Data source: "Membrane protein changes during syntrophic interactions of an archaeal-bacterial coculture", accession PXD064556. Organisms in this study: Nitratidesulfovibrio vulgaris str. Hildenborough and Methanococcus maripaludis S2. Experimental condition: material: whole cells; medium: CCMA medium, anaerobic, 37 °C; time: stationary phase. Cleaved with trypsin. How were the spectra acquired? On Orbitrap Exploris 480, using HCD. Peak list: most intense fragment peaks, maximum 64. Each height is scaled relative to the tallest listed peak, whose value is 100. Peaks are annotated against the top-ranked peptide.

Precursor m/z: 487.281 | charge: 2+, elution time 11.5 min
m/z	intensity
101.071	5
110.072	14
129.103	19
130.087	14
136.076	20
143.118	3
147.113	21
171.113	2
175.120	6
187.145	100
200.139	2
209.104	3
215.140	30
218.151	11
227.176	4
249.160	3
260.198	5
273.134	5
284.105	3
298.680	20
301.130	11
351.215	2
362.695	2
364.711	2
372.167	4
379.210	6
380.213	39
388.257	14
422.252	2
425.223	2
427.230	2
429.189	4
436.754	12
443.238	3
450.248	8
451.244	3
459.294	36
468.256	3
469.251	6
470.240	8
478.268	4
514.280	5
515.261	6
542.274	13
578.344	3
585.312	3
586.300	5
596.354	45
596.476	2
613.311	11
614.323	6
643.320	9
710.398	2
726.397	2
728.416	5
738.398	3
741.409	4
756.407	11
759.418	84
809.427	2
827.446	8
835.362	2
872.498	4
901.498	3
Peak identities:
147.113	y1
218.151	y2
388.257	y4
459.294	y5
596.354	y6
298.680	y6(2+)
759.418	y7
380.213	y7(2+)
872.498	y8
436.754	y8(2+)
215.140	b2
515.261	b4
586.300	b5
643.320	b6
756.407	b7
827.446	b8
129.103	y1-H2O
130.087	y1-NH3
200.139	y2-H2O
738.398	b7-H2O
809.427	b8-H2O
187.145	a2
728.416	a7
478.268	precursor-H2O(2+)
143.118	internal GL-CO
171.113	internal GL
209.104	internal HA
273.134	internal YH-CO
301.130	internal YH
372.167	internal YHA
379.210	internal HAGL
429.189	internal YHAG
110.072	immonium H
136.076	immonium Y
Match: TLYHAGLAK
Confidence: firm, 99%
Alternatives: none close
PTMs: none | Elemental formula: C45H72N12O12 | Matched intensity: 82% | Cleavages seen: 8 of 8 | Organism: Nitratidesulfovibrio vulgaris | Neutral mass: 972.547 Da | Residues whose order the peaks leave open: none